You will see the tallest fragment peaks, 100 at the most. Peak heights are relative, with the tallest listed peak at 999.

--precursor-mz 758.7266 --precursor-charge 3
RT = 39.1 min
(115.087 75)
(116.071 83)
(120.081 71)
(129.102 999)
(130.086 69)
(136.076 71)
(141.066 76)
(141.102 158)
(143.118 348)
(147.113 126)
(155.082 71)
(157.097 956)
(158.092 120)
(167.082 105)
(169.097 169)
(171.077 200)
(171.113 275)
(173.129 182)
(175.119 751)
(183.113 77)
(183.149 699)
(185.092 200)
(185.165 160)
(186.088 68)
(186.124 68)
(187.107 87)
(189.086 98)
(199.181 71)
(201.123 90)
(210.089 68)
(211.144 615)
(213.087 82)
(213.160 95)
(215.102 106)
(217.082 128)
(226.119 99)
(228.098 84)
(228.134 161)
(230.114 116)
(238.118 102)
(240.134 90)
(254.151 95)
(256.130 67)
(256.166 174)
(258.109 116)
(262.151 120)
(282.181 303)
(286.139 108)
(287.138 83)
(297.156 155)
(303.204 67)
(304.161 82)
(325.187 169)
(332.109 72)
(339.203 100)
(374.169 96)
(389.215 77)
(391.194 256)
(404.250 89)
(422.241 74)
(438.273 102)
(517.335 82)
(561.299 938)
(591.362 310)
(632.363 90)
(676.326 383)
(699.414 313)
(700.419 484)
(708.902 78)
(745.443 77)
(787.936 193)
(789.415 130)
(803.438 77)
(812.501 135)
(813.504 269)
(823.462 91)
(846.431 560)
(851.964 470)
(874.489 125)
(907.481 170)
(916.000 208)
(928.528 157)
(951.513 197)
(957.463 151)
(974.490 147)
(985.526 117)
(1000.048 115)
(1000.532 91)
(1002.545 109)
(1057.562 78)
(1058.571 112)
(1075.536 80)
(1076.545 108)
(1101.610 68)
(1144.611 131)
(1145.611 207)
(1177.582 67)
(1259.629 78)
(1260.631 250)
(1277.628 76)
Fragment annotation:
* 120.081 = imm F
* 158.092 = y1-NH3
* 171.077 = b2-H2O
* 175.119 = y1
* 189.086 = b2
* 258.109 = b3-H2O
* 591.362 = y5
* 708.902 = y13²⁺
* 787.936 = y15²⁺
* 803.438 = y7
* 823.462 = y16²⁺
* 851.964 = y17²⁺
* 907.481 = y18-NH3²⁺
* 916.000 = y18²⁺
* 951.513 = y19²⁺
* 1000.048 = y20²⁺
Top candidate: TSSPAQGAGTSVSALRPDLGFVR
Confidence in the match: 99%
Modified residues: none | Theoretical neutral mass: 2273.1764 Da | Mass error: -8.1 ppm | Intensity explained: 18% | Bond coverage: 11 of 22 | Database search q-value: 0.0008 | Protein: Plasmolipin (PLLP, A0ABI7VYJ0) | Protein's organism: Felis catus

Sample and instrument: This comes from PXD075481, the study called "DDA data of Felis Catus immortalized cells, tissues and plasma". The analysed material came from Felis catus. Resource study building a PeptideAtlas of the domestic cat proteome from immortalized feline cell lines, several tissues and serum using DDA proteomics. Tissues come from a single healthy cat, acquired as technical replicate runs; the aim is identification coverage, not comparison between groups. Sample details: material: brain tissue; health: healthy. Cleaved with trypsin. For these measurements the instrument was Q Exactive HF and fragmentation was done by HCD.